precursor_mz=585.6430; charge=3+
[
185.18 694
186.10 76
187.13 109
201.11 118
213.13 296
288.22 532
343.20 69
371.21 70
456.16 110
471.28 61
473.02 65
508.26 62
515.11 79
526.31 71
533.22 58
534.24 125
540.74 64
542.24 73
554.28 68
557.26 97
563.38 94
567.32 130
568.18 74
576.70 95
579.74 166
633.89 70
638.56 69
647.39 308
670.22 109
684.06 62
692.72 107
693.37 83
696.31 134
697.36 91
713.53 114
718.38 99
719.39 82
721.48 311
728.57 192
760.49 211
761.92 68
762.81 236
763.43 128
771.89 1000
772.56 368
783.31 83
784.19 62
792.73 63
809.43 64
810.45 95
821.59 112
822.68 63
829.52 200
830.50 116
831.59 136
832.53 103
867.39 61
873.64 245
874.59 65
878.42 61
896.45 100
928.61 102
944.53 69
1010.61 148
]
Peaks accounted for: 288.22 y(2)+, 534.24 y(4)+, 647.39 y(5)+, 760.49 y(6)+, 873.64 y(7)+, 1010.61 y(8)+, 563.38 y(9)++, 692.72 y(12)++, 721.48 y(13)++, 771.89 y(14)++, 821.59 y(15)++, 213.13 b(2)+, 371.21 b(4)+, 185.18 a(2)+, 579.74 precursor-H2O+++, 874.59 y(7)+ iso1
Likeliest peptide: IVTGGSDN[+0.9840]HLILMDLR (prob. 95%)
Mods: deamidation on N8
Elemental formula: C75H127N21O25S
Explained intensity: 49%
Backbone bonds with an ion: 11 of 15
Protein match: Serine hydroxymethyltransferase, cytosolic (Shmt1, P50431)
Species: Mus musculus

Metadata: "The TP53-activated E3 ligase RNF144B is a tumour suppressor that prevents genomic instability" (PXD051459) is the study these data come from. organism=Mus musculus. Recorded for this sample: material: oncogene-expressing (E1A, HRas G12V) mouse embryonic fibroblasts; genotype: control shRNA (Renilla); medium: DMEM with 10% FBS. Proteolytic enzyme: trypsin. Instrument = Orbitrap Eclipse; fragmentation = HCD. Fragment masses are of low resolution, good to about 0.5 m/z.